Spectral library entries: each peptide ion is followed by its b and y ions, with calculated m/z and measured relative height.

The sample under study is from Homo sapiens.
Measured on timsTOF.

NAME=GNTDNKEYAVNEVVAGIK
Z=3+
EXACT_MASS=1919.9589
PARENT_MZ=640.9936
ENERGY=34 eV
ProductMz height label
317.218 45.9 y(3)
380.167 30.8 b(7)++
388.255 58.5 y(4)
487.324 100.0 y(5)
497.217 78.6 b(9)++
586.392 6.3 y(6)
646.348 64.2 y(12)++
668.294 87.4 b(12)++
715.435 56.0 y(7)
767.417 39.0 y(14)++
829.478 54.1 y(8)
993.427 41.5 b(9)
999.583 34.0 y(10)
1092.496 34.0 b(10)
//

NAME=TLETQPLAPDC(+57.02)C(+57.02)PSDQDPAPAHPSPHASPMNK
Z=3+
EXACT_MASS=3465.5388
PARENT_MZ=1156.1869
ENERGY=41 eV
ProductMz height label
344.182 69.1 b(3)
573.288 44.7 b(5)
670.341 24.5 b(6)
769.880 95.8 y(15)++
783.425 55.3 b(7)
854.462 42.6 b(8)
1040.979 100.0 y(20)++
1201.523 12.8 b(22)++
1307.049 66.0 y(24)++
//

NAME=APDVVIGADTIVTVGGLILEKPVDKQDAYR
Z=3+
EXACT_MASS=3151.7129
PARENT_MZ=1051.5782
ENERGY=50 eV
ProductMz height label
284.124 75.6 b(3)
338.182 9.2 y(2)
383.193 100.0 b(4)
409.219 69.5 y(3)
482.261 70.2 b(5)
595.345 95.4 b(6)
652.366 63.4 b(7)
723.404 40.5 b(8)
780.400 36.6 y(6)
838.430 19.1 b(9)
901.494 69.5 y(16)++
939.478 42.7 b(10)
1001.552 42.0 y(18)++
1051.086 72.5 y(19)++
1052.562 6.9 b(11)
1091.548 35.9 y(9)
1151.631 53.4 b(12)
1158.152 42.0 y(21)++
1279.695 38.2 y(24)++
1336.237 33.6 y(25)++
//

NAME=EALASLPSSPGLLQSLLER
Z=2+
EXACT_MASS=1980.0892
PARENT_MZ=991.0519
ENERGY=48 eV
ProductMz height label
314.171 94.8 b(3)
385.208 80.4 b(4)
472.240 100.0 b(5)
585.324 64.9 b(6)
617.362 77.3 y(5)
682.377 92.8 b(7)
745.420 68.0 y(6)
971.588 39.2 y(8)
1028.610 37.1 y(9)
1123.599 37.1 b(12)
1125.663 25.8 y(10)
1212.695 88.7 y(11)
1396.779 27.8 y(13)
//

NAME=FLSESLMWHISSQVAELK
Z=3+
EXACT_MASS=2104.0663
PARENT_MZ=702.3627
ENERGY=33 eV
ProductMz height label
260.197 51.5 y(2)
261.160 14.1 b(2)
460.277 16.0 y(4)
556.309 92.6 y(10)++
559.345 33.7 y(5)
564.266 43.6 b(5)
649.349 84.7 y(11)++
714.869 57.0 y(12)++
771.411 32.5 y(13)++
774.436 30.1 y(7)
808.391 30.7 b(7)
814.927 45.4 y(14)++
861.468 60.7 y(8)
879.448 91.4 y(15)++
922.964 100.0 y(16)++
923.446 66.9 b(16)++
979.506 42.3 y(17)++
979.988 60.1 b(17)++
994.470 27.0 b(8)
1111.611 38.6 y(10)
//

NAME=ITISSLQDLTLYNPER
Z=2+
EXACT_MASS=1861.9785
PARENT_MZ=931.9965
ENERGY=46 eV
ProductMz height label
215.139 27.1 b(2)
304.162 20.0 y(2)
328.223 14.7 b(3)
401.214 62.3 y(3)
415.255 43.3 b(4)
502.287 32.1 b(5)
515.257 100.0 y(4)
615.371 17.0 b(6)
678.321 78.2 y(5)
743.430 12.3 b(7)
791.405 45.9 y(6)
858.457 57.5 b(8)
892.452 90.7 y(7)
971.541 5.0 b(9)
1005.536 31.7 y(8)
1072.589 28.4 b(10)
1120.563 26.9 y(9)
1185.672 5.2 b(11)
1248.622 53.5 y(10)
1348.736 5.8 b(12)
1361.706 1.9 y(11)
1448.738 13.6 y(12)
1535.770 9.1 y(13)
1648.854 14.0 y(14)
//

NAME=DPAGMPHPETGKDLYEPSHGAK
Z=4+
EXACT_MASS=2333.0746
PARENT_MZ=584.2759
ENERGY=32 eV
ProductMz height label
275.171 51.7 y(3)
341.146 63.3 b(4)
412.230 60.8 y(4)
596.315 57.5 y(6)
622.817 8.3 y(11)++
651.328 51.7 y(12)++
701.852 100.0 y(13)++
706.298 40.8 b(7)
725.358 22.5 y(7)
803.350 50.8 b(8)
814.899 18.3 y(15)++
883.429 44.2 y(16)++
888.421 41.7 y(8)
1116.532 19.2 y(10)
//

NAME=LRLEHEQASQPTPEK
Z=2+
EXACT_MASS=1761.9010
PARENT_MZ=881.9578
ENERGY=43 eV
ProductMz height label
276.155 27.5 y(2)
373.208 93.4 y(3)
474.256 70.3 y(4)
512.319 43.9 b(4)
571.309 100.0 y(5)
649.378 45.0 b(5)
906.479 63.7 b(7)
1064.548 59.3 b(9)
1192.607 61.5 b(10)
//